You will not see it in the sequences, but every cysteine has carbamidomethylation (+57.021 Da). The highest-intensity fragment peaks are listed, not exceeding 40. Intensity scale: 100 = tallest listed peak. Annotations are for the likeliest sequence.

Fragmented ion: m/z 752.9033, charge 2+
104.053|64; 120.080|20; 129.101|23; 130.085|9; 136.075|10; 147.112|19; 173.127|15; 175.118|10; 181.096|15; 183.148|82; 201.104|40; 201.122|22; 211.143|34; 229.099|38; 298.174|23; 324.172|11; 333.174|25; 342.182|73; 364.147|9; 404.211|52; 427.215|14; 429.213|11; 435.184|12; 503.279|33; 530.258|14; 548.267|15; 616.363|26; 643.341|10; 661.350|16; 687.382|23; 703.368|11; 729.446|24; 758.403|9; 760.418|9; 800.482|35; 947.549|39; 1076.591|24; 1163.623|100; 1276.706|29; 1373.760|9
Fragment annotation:
  147.112 y1
  333.174 y3
  404.211 y4
  503.279 y5
  616.363 y6
  729.446 y7
  800.482 y8
  947.549 y9
  1076.591 y10
  1163.623 y11
  1276.706 y12
  1373.760 y13
  687.382 y13++
  229.099 b2
  342.182 b3
  429.213 b4
  129.101 y1-H2O
  130.085 y1-NH3
  324.172 b3-H2O
  201.104 a2
  173.127 internal-IS-CO
  183.148 internal-PI-CO
  201.122 internal-IS
  211.143 internal-PI
  298.174 internal-PIS
  364.147 internal-SEF
  427.215 internal-PISE
  435.184 internal-SEFA
  104.053 immonium M
  120.080 immonium F
ID: MPISEFALLVAGEK
Match probability: 0.90
Mods: none
Elemental formula: C69H113N15O20S
Mass error: -5.7 ppm
Backbone bonds with an ion: 12 of 13
Protein match: Envoplakin a (evpla, A0A671YGU6)
Location: 1743-1756
Taxon: Sparus aurata
Order not fixed by the main ion series: G12-E13

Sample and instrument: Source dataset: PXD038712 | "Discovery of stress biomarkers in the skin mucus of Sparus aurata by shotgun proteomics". Sample source (organism): Sparus aurata. The sample: material: skin mucus; treatment: hypoxia. Protease: trypsin. What were the spectra measured on? Q Exactive.